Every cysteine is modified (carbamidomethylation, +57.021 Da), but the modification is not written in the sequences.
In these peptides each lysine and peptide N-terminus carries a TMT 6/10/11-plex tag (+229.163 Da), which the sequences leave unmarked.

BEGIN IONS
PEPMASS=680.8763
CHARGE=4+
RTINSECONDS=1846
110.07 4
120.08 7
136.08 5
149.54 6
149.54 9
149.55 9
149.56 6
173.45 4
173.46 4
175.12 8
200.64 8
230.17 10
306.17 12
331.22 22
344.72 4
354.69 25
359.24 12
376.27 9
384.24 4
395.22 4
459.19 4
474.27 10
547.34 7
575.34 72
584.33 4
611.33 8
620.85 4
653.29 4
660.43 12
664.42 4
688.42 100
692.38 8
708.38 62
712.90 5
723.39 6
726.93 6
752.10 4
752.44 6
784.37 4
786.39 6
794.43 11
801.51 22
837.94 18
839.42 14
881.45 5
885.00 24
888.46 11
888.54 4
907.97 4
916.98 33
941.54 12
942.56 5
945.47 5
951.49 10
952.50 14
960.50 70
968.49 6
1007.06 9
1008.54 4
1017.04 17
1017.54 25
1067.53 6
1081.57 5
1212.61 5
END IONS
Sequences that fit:
1. TPFLLSGTSYKDLMPHDLAR, probability 0.99
Modifications: only the fixed ones | Precursor mass error: -0.4 ppm | Bond coverage: 16 of 19 | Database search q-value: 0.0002 | Taxon: Homo sapiens | Neutral mass: 2719.476 Da | Order not fixed by the main ion series: P2-F3, G7-T8, L18-A19
Peaks accounted for: 175.12 is y1+; 359.24 is y3+; 474.27 is y4+; 611.33 is y5+; 306.17 is y5++; 708.38 is y6+; 354.69 is y6++; 839.42 is y7+; 952.50 is y8+; 1067.53 is y9+; 712.90 is y10++; 794.43 is y11++; 837.94 is y12++; 916.98 is y14++; 960.50 is y15++; 1017.04 is y16++; 331.22 is b1+; 575.34 is b3+; 688.42 is b4+; 801.51 is b5+; 888.54 is b6+; 885.00 is b12++; 941.54 is b13++; 1007.06 is b14++; 907.97 is y14-H2O++; 951.49 is y15-H2O++; 547.34 is a3+; 660.43 is a4+; 723.39 is internal-SYKD; 110.07 is imm H; 120.08 is imm F; 136.08 is imm Y; 230.17 is cleaved tag; 1017.54 is y16++ iso1

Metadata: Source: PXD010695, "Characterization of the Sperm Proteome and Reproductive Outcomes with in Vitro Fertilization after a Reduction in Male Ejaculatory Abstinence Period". Organism: Homo sapiens. For digestion, trypsin was used. Instrument: Orbitrap Fusion; fragmentation: HCD.